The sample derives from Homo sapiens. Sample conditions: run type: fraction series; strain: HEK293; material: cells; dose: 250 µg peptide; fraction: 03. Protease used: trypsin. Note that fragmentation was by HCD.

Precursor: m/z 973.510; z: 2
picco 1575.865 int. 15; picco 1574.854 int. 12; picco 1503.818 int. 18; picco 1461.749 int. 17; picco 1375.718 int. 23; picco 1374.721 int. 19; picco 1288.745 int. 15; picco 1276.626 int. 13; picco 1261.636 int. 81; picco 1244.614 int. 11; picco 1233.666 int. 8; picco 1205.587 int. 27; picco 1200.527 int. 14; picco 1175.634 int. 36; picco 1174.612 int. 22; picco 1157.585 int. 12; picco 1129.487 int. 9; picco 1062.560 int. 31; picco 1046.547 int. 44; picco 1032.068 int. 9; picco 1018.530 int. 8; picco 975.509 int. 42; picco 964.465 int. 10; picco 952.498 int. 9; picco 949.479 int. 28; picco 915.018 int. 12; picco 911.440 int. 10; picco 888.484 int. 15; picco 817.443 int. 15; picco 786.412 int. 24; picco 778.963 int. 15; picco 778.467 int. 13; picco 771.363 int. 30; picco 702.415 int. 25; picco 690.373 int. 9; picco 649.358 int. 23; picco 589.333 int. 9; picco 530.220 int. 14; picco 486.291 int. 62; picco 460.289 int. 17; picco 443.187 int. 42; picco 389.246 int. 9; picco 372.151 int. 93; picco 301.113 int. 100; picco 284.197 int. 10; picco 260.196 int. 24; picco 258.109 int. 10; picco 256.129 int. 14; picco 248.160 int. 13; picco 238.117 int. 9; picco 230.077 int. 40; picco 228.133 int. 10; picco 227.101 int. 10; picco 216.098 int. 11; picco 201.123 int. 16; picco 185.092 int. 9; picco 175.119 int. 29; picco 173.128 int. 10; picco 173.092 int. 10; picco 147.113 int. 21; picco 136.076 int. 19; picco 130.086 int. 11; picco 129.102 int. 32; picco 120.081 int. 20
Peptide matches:
#1 (+43.01)-GEAAASQLILYHYPELK (confidence 90%)
Modified residues: carbamylation on the N-terminus; Formula: C89H136N22O27; Theoretical neutral mass: 1944.9945 Da; Protein: ATP synthase mitochondrial F1 complex assembly factor 1 (ATPAF1, Q5TC12); Protein's organism: Homo sapiens; Residues the ladder does not order: G1-E2, Q7-L8, P14-E15
Peak identities: 301.113 -> b3, 372.151 -> b4, 486.291 -> y4, 443.187 -> b5, 230.077 -> b2, 1175.634 -> y9, 129.102 -> y1-H2O, 1062.560 -> y8, 771.363 -> b8, 949.479 -> y7, 786.412 -> y6, 260.196 -> y2, 649.358 -> y5, 147.113 -> y1, 136.076 -> immonium Y, 1503.818 -> y12, 1575.865 -> y13 M+1, 530.220 -> b6, 1574.854 -> y13, 130.086 -> y1-NH3, 216.098 -> int. SQ, 227.101 -> int. PE